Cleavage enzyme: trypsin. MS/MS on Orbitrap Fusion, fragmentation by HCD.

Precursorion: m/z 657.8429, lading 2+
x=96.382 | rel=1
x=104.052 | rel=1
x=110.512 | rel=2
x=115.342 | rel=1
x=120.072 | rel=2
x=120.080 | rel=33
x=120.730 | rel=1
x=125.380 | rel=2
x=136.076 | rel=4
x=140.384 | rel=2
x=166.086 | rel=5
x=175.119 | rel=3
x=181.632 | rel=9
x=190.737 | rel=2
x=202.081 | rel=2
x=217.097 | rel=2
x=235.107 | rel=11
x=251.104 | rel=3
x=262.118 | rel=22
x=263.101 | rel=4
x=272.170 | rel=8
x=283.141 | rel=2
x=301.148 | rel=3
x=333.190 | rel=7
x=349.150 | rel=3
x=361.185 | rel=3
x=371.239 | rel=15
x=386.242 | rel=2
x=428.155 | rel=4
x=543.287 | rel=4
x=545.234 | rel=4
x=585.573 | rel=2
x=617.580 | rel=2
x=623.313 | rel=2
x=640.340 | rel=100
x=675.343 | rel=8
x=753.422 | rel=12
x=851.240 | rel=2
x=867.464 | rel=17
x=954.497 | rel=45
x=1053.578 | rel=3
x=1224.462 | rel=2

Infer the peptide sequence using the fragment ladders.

The precursor appears at m/z 657.8429 with charge 2+; its neutral mass is 1313.671 Da.

y series, C-terminal residue first, counted from water plus a proton (19.018):
y1 175.119: +156.101 = R
y2 272.170: +97.051 = P
y3 371.239: +99.069 = V
y5 543.287: +172.048 = a gap that fits D + G (order open)
y6 640.340: +97.053 = P
y7 753.422: +113.082 = L/I
y8 867.464: +114.042 = N
y9 954.497: +87.033 = S
Remaining mass between the last y ion and MH+: 360.18 = a gap, left open

b ladder from the N-terminus, baseline proton = 1.007:
b ion 262.118: +261.111 = a gap that fits F + N (order open)
b ion 361.185: +99.067 = V
b ion 675.343: +314.158 = a gap that fits K + W (order open)

Reading, N- to C-terminus: <gap 261.111>VSNLP<gap 172.048>VPR (unresolved stretches are given as masses). I and L are not distinguished.

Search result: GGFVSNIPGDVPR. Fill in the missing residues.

261.111: GGF, 261.111 by calculation
172.048: GD, 172.048 by calculation
Its calculated mass is 1313.673 Da, and the precursor gives 1313.671.

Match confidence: good
Ions assigned: immonium F at 120.080, y1 at 175.119, int SN at 202.081, b3 at 262.118, y2 at 272.170, int VSN-18 at 283.141, int VSN at 301.148, a4 at 333.190, b4 at 361.185, y3 at 371.239, y5 at 543.287, b6-17 at 545.234, y6-17 at 623.313, y6 at 640.340, b7 at 675.343, y7 at 753.422, y8 at 867.464, y9 at 954.497